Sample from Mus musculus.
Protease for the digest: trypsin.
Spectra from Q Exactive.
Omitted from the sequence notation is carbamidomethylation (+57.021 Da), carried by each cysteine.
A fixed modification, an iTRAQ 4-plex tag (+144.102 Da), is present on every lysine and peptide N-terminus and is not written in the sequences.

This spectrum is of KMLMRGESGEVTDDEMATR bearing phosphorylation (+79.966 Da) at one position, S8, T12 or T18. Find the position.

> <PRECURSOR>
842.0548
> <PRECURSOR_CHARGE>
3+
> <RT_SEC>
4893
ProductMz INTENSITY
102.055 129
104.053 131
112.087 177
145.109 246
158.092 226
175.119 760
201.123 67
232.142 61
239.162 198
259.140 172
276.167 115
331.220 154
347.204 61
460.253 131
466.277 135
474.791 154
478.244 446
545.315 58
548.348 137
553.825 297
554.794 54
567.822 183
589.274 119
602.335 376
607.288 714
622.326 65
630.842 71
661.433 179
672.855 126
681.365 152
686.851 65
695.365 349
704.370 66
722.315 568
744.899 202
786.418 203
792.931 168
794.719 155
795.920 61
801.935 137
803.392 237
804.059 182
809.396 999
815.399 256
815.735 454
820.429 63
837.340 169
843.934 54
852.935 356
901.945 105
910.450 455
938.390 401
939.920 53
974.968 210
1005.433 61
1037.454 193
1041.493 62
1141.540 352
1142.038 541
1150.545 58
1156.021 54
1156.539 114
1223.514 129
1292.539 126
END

The modified residue is S8: KMLMRGES(+79.97)GEVTDDEMATR. The signal assigned to y8 at 938.390, y9 at 1037.454 and y11 at 1223.514 is compatible with S8 and not with T12. Evidence: y4 at 478.244, y5 at 607.288 and y6 at 722.315. Fits S8. Does not fit T18.

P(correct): 0.99
What each peak is:
imm E 102.055
imm M 104.053
imm R-NH3 112.087
whole tag 145.109
y1-NH3 158.092
y1 175.119
int(VT) 201.123
y2-NH3 259.140
y2 276.167
b3^2 331.220
y3 347.204
b5-NH3^2 466.277
b5^2 474.791
y4 478.244
b2 548.348
b7^2 567.822
y5-H2O 589.274
b8-H3PO4^2 602.335
y5 607.288
b9-H3PO4^2 630.842
b3 661.433
b10-H3PO4^2 695.365
y6 722.315
b11-H3PO4^2 744.899
prec-H3PO4^3 809.396
y7 837.340
b13-H3PO4^2 852.935
b14-H3PO4^2 910.450
y8 938.390
y17-H3PO4^2 939.920
b15-H3PO4^2 974.968
y18-H3PO4^2 1005.433
y9 1037.454
y11 1223.514
y12-H3PO4 1292.539